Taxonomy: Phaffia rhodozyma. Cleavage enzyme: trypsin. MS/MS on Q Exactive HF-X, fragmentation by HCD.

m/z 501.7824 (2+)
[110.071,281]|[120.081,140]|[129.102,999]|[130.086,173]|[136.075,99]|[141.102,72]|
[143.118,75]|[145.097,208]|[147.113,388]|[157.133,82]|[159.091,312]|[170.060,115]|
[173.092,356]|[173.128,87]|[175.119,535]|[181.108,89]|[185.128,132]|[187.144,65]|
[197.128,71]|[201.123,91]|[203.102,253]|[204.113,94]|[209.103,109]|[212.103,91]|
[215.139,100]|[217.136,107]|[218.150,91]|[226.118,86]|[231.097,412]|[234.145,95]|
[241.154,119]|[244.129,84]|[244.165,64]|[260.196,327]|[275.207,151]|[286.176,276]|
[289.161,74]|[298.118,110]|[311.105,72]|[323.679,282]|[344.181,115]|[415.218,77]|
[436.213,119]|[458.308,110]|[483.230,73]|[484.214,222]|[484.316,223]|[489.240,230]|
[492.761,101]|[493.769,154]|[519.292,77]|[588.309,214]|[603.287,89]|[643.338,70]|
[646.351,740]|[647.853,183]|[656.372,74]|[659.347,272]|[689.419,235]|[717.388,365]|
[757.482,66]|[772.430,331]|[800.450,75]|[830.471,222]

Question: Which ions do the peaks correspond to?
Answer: 175.119 -> y1 +R, 436.213 -> y4 +SSS, 646.351 -> y6 +PI, 323.679 -> y6++, 717.388 -> y7 +A, 830.471 -> y8 +I, 173.092 -> b2 +TA, 286.176 -> b3 +I, 145.097 -> a2

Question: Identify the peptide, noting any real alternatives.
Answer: TAIAPISSSR - near certain

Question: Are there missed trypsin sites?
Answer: Zero.

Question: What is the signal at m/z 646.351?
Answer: m/z 646.351 is due to y6, that is, the last 6 residues (PISSSR), charge 1+.

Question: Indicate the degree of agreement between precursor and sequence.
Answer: m/z (calc) = 501.7826; error = -0.3 ppm.